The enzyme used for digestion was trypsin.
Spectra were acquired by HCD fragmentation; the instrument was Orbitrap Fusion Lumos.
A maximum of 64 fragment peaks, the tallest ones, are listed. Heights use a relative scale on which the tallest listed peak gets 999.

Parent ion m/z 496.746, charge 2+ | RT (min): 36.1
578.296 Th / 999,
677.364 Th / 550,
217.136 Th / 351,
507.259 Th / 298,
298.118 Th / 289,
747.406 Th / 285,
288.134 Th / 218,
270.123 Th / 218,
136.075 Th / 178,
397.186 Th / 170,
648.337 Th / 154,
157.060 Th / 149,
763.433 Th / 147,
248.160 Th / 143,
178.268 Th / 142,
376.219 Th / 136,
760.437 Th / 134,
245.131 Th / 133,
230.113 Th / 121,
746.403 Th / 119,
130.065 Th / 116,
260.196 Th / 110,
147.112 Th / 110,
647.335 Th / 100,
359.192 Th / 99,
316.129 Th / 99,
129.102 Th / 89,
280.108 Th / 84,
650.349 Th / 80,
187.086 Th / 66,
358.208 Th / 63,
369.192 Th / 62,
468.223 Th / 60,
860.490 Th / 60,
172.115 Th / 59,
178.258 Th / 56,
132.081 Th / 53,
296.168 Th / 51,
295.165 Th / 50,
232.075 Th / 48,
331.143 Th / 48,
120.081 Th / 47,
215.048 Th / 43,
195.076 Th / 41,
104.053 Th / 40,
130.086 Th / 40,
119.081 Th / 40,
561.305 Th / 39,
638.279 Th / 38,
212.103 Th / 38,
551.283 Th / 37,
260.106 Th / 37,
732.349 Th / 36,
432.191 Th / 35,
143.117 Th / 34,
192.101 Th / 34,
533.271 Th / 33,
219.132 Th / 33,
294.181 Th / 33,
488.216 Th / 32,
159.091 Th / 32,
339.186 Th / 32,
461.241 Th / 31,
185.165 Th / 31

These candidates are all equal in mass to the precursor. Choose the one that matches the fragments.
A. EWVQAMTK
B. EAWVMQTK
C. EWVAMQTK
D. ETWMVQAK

It is C, EWVAMQTK.

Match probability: 99%
Peak annotations:
  104.053 Imm-M
  129.102 y1-18
  130.086 y1-17
  147.112 y1
  159.091 Imm-W
  212.103 internal QT-18
  230.113 internal QT
  245.131 y4-18(2+)
  248.160 y2
  260.106 internal MQ
  288.134 a2
  298.118 b2-18
  316.129 b2
  331.143 internal AMQ
  339.186 y6(2+)
  358.208 y3-18
  359.192 y3-17
  376.219 y3
  397.186 b3-18
  432.191 internal AMQT
  468.223 b4-18
  507.259 y4
  578.296 y5
  677.364 y6